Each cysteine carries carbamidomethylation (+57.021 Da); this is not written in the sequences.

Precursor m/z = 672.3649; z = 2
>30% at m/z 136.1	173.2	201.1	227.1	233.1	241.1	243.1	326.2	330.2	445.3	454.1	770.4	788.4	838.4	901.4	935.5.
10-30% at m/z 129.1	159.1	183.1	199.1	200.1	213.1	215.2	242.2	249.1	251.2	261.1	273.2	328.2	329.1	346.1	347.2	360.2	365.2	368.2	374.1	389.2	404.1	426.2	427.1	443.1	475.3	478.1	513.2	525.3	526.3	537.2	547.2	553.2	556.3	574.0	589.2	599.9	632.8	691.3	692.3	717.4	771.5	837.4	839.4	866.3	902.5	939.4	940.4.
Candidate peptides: {"SLEIMVPEVQAK": "confident, 99%"}
Calculated monoisotopic mass: 1342.7166 Da; Precursor error: -1.0 ppm; Backbone bonds with an ion: 6 of 11; From protein: F420-0:Gamma-glutamyl ligase (Tery_4381, Q10WK3); Species: Trichodesmium erythraeum
Fragment matches: 346.1 [y3] | 445.3 [y4] | 770.4 [y7] | 901.4 [y8] | 201.1 [b2] | 330.2 [b3] | 443.1 [b4] | 129.1 [y1-H2O] | 328.2 [y3-H2O] | 329.1 [y3-NH3] | 183.1 [b2-H2O] | 173.2 [a2] | 556.3 [b5-H2O or y5-H2O] | 771.5 [y7 iso1] | 902.5 [y8 iso1]

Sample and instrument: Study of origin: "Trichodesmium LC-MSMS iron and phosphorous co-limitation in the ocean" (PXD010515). Sample from Trichodesmium erythraeum IMS101. Digest: trypsin. Mass spectrometer used: Orbitrap Fusion. Low-resolution MS/MS; allow 0.5 m/z on fragment masses.